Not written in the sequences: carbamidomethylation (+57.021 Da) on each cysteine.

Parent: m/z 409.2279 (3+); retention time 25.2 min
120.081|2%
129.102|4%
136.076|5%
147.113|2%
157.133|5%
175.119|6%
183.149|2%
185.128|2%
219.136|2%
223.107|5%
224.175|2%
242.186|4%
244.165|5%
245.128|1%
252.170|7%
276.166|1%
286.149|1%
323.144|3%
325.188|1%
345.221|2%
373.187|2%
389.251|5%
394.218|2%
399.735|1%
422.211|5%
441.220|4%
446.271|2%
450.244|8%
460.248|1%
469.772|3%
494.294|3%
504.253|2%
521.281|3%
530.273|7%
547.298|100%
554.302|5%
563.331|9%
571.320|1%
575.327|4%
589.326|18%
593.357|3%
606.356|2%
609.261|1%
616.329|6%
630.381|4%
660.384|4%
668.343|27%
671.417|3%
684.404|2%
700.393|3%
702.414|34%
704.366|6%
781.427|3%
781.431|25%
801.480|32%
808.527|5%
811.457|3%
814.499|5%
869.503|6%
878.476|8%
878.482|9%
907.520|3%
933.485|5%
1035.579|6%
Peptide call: AIYPLNLHER (prob. 99%)
Modified residues: none; Chemical formula: C56H88N16O15; Cleavages seen: 7 of 9; Order not fixed by the main ion series: A1-I2, H8-E9
Annotation: 668.343 [y5], 781.431 [y6], 878.482 [y7], 175.119 [y1], 554.302 [y4], 157.133 [a2], 136.076 [Y immonium], 575.327 [int(PLNLH)], 441.220 [y3], 521.281 [y8^2+], 185.128 [b2], 286.149 [y2-H2O], 325.188 [int(PLN)]

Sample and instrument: Species of origin: Chlamydomonas reinhardtii. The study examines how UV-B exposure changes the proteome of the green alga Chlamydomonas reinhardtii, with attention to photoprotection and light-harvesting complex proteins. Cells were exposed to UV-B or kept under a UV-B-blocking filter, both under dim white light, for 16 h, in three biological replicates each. Sample conditions: material: cells, membrane-enriched pellet; treatment: control (UV-B blocked); time: 16 h; medium: High Salt Medium. Peptides were generated by digestion with trypsin. Spectra were acquired on Q Exactive HF.